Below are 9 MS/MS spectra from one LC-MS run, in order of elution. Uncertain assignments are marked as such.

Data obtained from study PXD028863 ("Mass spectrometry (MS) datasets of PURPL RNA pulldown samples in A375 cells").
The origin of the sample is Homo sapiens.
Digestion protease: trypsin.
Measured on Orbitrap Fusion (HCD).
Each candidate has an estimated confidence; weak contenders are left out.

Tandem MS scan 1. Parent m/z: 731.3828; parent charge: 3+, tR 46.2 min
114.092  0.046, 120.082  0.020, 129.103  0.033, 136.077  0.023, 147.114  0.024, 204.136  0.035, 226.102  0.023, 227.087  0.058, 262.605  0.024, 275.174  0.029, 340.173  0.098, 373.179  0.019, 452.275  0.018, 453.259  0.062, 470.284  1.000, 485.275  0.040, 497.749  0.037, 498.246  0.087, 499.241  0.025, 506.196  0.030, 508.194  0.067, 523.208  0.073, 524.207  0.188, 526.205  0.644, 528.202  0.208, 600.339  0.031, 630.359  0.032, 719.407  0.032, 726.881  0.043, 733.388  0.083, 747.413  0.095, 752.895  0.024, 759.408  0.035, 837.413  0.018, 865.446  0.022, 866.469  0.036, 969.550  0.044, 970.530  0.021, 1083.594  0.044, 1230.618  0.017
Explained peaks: 147.114 = y1; 275.174 = y2; 498.246 = y7²⁺; 837.413 = b13²⁺; 129.103 = y1-H2O; 373.179 = y3-NH3; 120.082 = imm. F; 136.077 = imm. Y
Proposed peptides:
  VTISFMKELM[+15.9949]QWYKDQK isolated at M+1 (confidence 20%)
  VTISFM[+15.9949]KELMQWYKDQK isolated at M+1 (confidence 10%)
Positional isomers that this scan does not fully resolve.

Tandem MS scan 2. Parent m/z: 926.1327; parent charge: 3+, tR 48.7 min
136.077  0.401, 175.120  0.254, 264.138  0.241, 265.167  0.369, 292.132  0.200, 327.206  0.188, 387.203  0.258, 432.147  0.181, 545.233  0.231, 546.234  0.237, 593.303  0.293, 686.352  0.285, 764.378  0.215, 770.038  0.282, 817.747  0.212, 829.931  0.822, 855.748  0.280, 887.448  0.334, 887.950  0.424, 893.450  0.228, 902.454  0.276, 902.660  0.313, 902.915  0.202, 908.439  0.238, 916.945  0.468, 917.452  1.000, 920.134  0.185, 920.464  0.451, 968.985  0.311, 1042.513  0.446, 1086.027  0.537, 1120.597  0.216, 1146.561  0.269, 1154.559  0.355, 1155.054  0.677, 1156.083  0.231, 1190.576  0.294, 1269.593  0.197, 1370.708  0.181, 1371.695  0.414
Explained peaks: 175.120 = y1; 265.167 = y4²⁺; 387.203 = y6²⁺; 593.303 = y10²⁺; 829.931 = y15²⁺; 887.448 = y16²⁺; 968.985 = y17²⁺; 1042.513 = y18²⁺; 1086.027 = y19²⁺; 1154.559 = y20²⁺; 327.206 = b3; 920.134 = precursor-H2O³⁺; 920.464 = precursor-NH3³⁺; 136.077 = imm. Y; 887.950 = y16²⁺ M+1; 1155.054 = y20²⁺ M+1
Proposed peptides:
  VINAAHSFYN[+0.9840]GTTTLPISDEDRTPR (confidence 90%)

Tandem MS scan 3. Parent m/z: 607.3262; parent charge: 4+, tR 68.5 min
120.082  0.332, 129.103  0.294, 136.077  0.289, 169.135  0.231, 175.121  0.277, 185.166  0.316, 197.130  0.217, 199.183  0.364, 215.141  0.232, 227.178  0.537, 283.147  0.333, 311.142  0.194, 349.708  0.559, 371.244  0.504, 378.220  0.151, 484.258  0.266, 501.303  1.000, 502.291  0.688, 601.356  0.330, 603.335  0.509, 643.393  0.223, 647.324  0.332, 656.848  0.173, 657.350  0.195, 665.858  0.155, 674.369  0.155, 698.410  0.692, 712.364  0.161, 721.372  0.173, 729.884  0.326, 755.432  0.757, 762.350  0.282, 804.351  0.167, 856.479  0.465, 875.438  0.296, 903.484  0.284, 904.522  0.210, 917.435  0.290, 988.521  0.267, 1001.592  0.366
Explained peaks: 175.121 = y1; 371.244 = y3; 755.432 = y14²⁺; 804.351 = b8; 917.435 = b9; 665.858 = b13²⁺; 721.372 = b14²⁺; 283.147 = b3-H2O; 656.848 = b13-H2O²⁺; 657.350 = b13-NH3²⁺; 712.364 = b14-H2O²⁺
Proposed peptides:
  KGDSSAEELKLATQ[-17.0265]LTGPVM[+15.9949]PVR (confidence 30%)
  KGDSSAEELKLATQ[-17.0265]LTGP[+15.9949]VMPVR (confidence 10%)
Positional isomers that this scan does not fully resolve.

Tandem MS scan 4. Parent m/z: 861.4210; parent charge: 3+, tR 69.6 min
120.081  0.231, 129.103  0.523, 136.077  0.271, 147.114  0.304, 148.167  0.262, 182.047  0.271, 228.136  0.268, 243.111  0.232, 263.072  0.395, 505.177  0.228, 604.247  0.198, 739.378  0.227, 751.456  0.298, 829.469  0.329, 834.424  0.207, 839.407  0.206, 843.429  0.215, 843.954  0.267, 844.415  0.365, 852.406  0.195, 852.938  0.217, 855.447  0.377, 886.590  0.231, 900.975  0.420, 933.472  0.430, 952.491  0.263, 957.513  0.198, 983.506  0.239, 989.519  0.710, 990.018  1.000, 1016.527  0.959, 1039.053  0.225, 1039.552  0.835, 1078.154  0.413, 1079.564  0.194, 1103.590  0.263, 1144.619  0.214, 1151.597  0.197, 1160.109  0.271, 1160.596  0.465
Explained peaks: 1016.527 = y8; 1144.619 = y9; 933.472 = y15²⁺; 990.018 = y16²⁺; 1039.552 = y17²⁺; 1103.590 = y18²⁺; 1160.596 = y19²⁺; 263.072 = b2; 505.177 = b4; 604.247 = b5; 1151.597 = y19-H2O²⁺; 120.081 = imm. F; 136.077 = imm. Y
Proposed peptides:
  DM[+15.9949]NQVLDAYEN[+0.9840]KKPFYLYTGR (confidence 80%)

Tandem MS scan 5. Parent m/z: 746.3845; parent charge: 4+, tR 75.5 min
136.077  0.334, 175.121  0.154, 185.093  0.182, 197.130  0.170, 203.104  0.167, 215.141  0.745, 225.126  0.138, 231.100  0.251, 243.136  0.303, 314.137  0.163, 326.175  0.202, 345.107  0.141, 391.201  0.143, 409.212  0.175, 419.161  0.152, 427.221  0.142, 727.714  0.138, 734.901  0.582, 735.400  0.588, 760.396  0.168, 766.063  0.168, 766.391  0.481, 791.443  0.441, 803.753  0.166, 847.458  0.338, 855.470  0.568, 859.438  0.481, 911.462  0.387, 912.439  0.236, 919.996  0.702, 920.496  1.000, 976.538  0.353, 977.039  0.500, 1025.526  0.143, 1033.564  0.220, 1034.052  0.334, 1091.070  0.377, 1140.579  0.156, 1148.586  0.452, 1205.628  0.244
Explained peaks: 175.121 = y1; 734.901 = y12²⁺; 791.443 = y13²⁺; 855.470 = y14²⁺; 919.996 = y15²⁺; 976.538 = y16²⁺; 1034.052 = y17²⁺; 1091.070 = y18²⁺; 727.714 = y18³⁺; 1148.586 = y19²⁺; 766.063 = y19³⁺; 803.753 = y20³⁺; 243.136 = b2; 1025.526 = y17-NH3²⁺; 225.126 = b2-H2O; 326.175 = b3-H2O; 427.221 = b4-H2O; 215.141 = a2; 185.093 = internal TT-H2O; 203.104 = internal TT; 231.100 = internal TE; 345.107 = internal DNN[+0.9840]; 136.077 = imm. Y; 735.400 = y12²⁺ M+1; 920.496 = y15²⁺ M+1; 977.039 = y16²⁺ M+1
Proposed peptides:
  ELTTEIDNN[+0.9840]IEQISSYKSEITELRR (confidence 60%)
  ELTTEIDN[+0.9840]NIEQISSYKSEITELRR (confidence 30%)
Positional isomers that this scan does not fully resolve.

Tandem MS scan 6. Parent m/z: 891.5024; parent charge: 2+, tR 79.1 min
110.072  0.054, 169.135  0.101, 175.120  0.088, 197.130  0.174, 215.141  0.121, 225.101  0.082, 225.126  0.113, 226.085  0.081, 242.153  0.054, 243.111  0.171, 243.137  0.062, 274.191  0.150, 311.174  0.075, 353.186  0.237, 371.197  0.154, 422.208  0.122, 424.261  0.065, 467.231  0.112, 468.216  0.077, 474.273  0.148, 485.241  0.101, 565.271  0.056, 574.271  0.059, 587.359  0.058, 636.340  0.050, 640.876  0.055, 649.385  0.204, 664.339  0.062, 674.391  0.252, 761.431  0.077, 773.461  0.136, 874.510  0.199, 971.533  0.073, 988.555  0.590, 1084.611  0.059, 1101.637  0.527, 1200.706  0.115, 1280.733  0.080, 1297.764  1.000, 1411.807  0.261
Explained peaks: 175.120 = y1; 988.555 = b10; 971.533 = b10-NH3
Proposed peptides:
  AKDAAFATLVSDRFLR isolated at M+1 (confidence 45%)
  FRVLGTLSNSRDFLR isolated at M+1 (confidence 15%)
More than one sequence is compatible with the scan.

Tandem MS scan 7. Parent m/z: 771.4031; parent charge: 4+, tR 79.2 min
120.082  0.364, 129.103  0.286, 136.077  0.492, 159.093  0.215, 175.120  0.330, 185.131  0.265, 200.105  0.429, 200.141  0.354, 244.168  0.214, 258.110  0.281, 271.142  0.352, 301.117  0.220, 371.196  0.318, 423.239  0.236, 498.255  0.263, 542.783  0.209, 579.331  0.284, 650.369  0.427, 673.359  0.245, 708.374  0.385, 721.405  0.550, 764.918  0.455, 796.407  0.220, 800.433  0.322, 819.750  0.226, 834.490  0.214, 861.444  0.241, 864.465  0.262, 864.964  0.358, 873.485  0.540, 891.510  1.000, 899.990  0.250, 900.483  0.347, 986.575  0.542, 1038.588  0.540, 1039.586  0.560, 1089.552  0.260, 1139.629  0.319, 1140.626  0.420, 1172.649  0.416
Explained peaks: 175.120 = y1; 861.444 = y8; 708.374 = y15²⁺; 764.918 = y16²⁺; 800.433 = y17²⁺; 864.465 = y18²⁺; 899.990 = y19²⁺; 200.105 = b3; 271.142 = b4; 864.964 = y18²⁺ M+1
Proposed peptides:
  GAAAQGQTQTVAAQAQALAAQAAAAAHAAQAHR isolated at M+1 (confidence 25%)
  GAAAQGQTQTVAAQ[+0.9840]AQALAAQAAAAAHAAQAHR (confidence 15%)
  GAAAQGQTQ[+0.9840]TVAAQAQALAAQAAAAAHAAQAHR (confidence 10%)
  GAAAQGQ[+0.9840]TQTVAAQAQALAAQAAAAAHAAQAHR (confidence 10%)

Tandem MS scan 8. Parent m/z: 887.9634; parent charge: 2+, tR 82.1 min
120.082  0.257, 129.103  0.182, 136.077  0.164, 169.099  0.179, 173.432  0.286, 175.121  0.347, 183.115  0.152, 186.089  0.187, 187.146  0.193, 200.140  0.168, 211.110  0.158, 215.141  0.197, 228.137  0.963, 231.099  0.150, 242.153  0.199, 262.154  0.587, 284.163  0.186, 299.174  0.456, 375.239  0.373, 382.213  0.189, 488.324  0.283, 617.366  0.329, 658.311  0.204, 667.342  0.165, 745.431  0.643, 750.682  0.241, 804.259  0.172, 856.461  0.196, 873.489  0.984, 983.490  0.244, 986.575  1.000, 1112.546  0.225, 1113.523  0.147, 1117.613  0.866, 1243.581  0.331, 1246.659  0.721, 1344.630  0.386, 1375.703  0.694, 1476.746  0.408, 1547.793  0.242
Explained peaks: no assignments
Proposed peptides: unassigned

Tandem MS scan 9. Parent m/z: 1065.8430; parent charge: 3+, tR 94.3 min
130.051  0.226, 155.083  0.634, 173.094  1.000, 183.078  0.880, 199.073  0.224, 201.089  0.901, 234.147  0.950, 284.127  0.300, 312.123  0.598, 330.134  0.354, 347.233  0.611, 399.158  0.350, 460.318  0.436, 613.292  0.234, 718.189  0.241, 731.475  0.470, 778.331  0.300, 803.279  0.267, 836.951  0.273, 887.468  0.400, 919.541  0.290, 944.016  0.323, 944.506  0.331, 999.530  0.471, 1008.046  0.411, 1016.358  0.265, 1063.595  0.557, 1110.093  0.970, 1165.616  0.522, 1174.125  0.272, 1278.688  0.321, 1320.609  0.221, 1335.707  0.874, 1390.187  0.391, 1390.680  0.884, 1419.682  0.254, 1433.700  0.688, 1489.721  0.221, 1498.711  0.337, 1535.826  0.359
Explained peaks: 234.147 = y2; 1489.721 = y30²⁺; 173.094 = y4-NH3²⁺; 199.073 = b2-H2O
Proposed peptides:
  DTPGHGSGWAETPRTDRGGDSIGETPTPGASK isolated at M+1 (confidence 40%)